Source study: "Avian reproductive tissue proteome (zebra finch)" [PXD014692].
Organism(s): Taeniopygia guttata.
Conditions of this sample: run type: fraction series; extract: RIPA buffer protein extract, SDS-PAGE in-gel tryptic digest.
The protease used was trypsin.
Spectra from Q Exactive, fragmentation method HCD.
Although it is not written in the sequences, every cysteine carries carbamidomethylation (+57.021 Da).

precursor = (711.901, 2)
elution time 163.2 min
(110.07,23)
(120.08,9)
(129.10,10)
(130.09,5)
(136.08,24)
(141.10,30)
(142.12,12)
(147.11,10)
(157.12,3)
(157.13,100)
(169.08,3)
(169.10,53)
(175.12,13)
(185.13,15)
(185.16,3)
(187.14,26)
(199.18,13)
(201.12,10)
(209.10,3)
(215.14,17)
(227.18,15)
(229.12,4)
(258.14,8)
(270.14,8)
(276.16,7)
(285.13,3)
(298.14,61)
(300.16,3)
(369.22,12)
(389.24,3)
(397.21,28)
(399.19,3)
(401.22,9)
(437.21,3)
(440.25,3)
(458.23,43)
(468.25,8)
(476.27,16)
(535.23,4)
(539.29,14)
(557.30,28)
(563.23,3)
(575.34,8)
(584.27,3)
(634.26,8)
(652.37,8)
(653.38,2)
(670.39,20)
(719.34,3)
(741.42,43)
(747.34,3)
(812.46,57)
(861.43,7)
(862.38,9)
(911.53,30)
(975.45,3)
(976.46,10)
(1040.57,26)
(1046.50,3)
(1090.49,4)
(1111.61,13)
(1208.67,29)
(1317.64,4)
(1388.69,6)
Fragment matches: y1 (175.12), y3 (401.22), y4 (458.23), y5 (557.30), y6 (670.39), y7 (741.42), y8 (812.46), y9 (911.53), y10 (1040.57), y11 (1111.61), y12 (1208.67), b2 (215.14), a2 (187.14), TPA internal (270.14), PAE internal (298.14), AEV internal (300.16), PAEV internal (397.21), TPAE internal (399.19), PAEVA internal (468.25), PAEVAA internal (539.29)
Possible sequences:
#1 ITPAEVAALVGPER (0.99)
Modifications: none; Formula: C63H107N17O20; Calculated monoisotopic mass: 1421.7878 Da; Bond coverage: 11 of 13; Organism: Taeniopygia guttata